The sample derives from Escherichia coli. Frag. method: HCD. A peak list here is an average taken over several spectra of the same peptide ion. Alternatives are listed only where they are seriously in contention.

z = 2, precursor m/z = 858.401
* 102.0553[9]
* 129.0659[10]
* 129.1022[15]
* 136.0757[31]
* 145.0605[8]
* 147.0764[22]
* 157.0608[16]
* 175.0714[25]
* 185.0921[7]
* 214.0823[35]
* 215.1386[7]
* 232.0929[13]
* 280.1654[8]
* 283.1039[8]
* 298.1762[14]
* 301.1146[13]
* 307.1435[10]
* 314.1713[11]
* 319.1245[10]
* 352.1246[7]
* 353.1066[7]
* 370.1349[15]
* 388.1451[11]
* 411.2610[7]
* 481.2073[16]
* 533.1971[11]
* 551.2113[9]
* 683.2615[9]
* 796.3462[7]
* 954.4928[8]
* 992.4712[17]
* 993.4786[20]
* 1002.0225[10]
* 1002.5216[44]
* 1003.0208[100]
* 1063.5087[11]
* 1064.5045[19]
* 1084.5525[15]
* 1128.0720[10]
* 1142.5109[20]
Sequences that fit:
1) ELALM[Oxidation]GEDYQDIFR 60%
Peak labels: 102.06 a1; 136.08 Imm-Y; 215.14 a2; 314.17 b3; 1142.51 y9